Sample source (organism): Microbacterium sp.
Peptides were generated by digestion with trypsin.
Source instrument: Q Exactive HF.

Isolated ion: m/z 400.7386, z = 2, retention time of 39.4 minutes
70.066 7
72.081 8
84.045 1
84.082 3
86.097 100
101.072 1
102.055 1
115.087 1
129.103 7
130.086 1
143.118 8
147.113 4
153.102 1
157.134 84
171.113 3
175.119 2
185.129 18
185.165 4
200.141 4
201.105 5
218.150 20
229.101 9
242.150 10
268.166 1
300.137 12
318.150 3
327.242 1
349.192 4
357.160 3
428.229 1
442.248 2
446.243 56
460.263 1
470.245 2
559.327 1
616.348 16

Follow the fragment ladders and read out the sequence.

From precursor m/z 400.7386 and charge 2+, the neutral mass comes to 799.463 Da.

With water plus a proton (19.018) as the starting point, the y ladder from the C-terminus reads:
y1 147.113: +128.095 = K
y2 218.150: +71.037 = A
y3 349.192: +131.042 = M
y4 446.243: +97.051 = P
y5 559.327: +113.084 = L/I
y6 616.348: +57.021 = G
Step from the final y ion to the whole peptide (MH+): 184.12 = a gap that could be A + L/I

The b ladder begins at 1.007 (a proton) and is read from the N-terminus:
b2 185.129: +184.122 = a gap that could be A + L/I
b3 242.150: +57.021 = G

Reading, N- to C-terminus: <184.122>GLPMAK (unresolved stretches are given as masses). Any L could be I.

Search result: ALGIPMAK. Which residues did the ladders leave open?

AL weighs 184.121, for the gap of 184.122.
The whole peptide comes to 799.463 Da, against 799.463 measured.

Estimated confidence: near certain, 99%
Peak identities: 70.066 imm P; 84.082 imm K-NH3; 86.097 imm L/I; 129.103 y1-H2O; 130.086 y1-NH3; 143.118 int. LG-CO; 147.113 y1; 157.134 a2; 171.113 int. LG; 185.129 b2; 200.141 y2-H2O; 201.105 int. PM-CO; 218.150 y2; 229.101 int. PM; 242.150 b3; 268.166 int. GIP; 300.137 int. PMA; 349.192 y3; 446.243 y4; 559.327 y5; 616.348 y6